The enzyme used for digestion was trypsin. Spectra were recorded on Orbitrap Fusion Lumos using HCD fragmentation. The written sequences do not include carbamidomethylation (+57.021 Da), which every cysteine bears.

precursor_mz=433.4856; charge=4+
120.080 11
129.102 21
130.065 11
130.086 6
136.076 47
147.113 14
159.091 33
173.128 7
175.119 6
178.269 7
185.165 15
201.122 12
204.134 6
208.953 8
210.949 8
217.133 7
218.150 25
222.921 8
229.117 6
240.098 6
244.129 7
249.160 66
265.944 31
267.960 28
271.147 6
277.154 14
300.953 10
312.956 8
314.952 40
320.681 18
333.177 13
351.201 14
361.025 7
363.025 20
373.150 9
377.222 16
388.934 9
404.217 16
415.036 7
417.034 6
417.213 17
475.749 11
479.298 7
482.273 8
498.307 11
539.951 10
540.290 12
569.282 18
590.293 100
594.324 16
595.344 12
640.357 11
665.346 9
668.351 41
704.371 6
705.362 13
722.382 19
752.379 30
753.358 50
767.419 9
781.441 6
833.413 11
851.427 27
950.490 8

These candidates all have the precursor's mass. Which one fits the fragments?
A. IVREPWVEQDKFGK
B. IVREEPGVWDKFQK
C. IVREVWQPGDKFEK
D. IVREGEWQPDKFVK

IVREPWVEQDKFGK, choice A. The counts of b and y ions that match are 12 for A, 5 for B, 3 for C and 3 for D.

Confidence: almost certain, 99%
Fragment ions:
  120.080 imm F
  129.102 y1-H2O
  130.086 y1-NH3
  147.113 y1
  159.091 imm W
  185.165 a2
  204.134 y2
  351.201 y3
  417.213 y7-H2O++
  475.749 y8++
  479.298 y4
  482.273 int VREP
  498.307 b4
  539.951 y13+++
  540.290 y13+++ 13C
  569.282 int REPW
  594.324 y5
  704.371 y6-H2O
  705.362 y6-NH3
  722.382 y6
  781.441 b6
  833.413 y7-H2O
  851.427 y7
  950.490 y8
Further peaks fit a co-eluting peptide: LYWADAK (2+), giving y2 218.150, b2 277.154, y3 333.177, y4 404.217, y5 590.293, y6 753.358